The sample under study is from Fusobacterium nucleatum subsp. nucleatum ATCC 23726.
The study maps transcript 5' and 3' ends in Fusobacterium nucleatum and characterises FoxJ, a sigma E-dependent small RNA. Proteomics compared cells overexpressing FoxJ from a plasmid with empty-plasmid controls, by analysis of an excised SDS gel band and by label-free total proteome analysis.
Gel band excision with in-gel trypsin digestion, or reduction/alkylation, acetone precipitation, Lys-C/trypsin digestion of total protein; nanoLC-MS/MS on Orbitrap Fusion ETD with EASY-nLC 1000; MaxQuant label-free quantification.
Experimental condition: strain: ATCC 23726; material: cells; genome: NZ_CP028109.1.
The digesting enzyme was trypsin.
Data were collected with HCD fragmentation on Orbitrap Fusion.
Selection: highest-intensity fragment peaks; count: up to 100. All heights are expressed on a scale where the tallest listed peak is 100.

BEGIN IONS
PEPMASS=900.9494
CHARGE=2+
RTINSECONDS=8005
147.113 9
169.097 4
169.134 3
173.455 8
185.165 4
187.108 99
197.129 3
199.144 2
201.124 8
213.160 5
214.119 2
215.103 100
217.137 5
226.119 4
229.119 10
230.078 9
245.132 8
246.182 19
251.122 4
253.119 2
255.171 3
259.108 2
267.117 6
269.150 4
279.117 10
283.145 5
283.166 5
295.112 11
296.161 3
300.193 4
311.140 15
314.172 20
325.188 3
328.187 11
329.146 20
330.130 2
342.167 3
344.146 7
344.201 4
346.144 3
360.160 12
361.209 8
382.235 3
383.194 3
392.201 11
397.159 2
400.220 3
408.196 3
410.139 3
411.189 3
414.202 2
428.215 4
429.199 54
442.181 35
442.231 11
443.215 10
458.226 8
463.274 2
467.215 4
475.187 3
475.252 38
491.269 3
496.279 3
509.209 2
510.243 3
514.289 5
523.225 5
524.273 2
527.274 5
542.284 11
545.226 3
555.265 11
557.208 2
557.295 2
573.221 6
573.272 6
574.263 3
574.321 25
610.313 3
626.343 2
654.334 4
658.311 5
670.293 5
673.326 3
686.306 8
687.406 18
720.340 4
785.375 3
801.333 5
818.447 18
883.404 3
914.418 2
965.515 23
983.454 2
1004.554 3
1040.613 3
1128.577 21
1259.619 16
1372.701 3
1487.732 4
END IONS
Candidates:
  DVVDIMYFMLVNDVK (confidence 99%)
PTMs: none; Chemical formula: C82H129N17O24S2; Precursor error: +0.3 ppm; Matched intensity: 82%; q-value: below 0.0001; Protein: ADP-L-glycero-D-manno-heptose-6-epimerase (hldD, Q8RIA5); Residues: 226-240; Order not fixed by the main ion series: D1-V2
What each peak is: 147.113 [y1], 185.165 [int(LV-CO)], 187.108 [a2], 199.144 [int(VV)], 201.124 [int(DI-CO)], 213.160 [int(LV)], 214.119 [int(VN)], 215.103 [b2], 217.137 [int(IM-CO)], 229.119 [int(DI)], 230.078 [int(ND)], 245.132 [int(IM)], 246.182 [y2], 251.122 [int(FM-CO)], 267.117 [int(MY-CO)], 279.117 [int(FM)], 283.145 [int(YF-CO)], 295.112 [int(MY)], 296.161 [b3-H2O], 311.140 [int(YF)], 314.172 [b3], 328.187 [int(VDI)], 329.146 [int(VND)], 344.201 [int(MLV)], 360.160 [int(DIM)], 361.209 [y3], 392.201 [int(FML)], 408.196 [int(IMY)], 411.189 [b4-H2O], 428.215 [int(VNDV)], 429.199 [b4], 442.181 [int(MYF)], 442.231 [int(LVND)], 458.226 [y4-NH3], 475.252 [y4], 491.269 [int(FMLV)], 514.289 [a5], 523.225 [int(DIMY)], 524.273 [b5-H2O], 542.284 [b5], 555.265 [int(IMYF)], 557.295 [y5-NH3], 573.221 [int(MYFM)], 574.321 [y5], 673.326 [b6], 687.406 [y6], 818.447 [y7], 965.515 [y8], 983.454 [b8], 1128.577 [y9], 1259.619 [y10], 1372.701 [y11], 1487.732 [y12]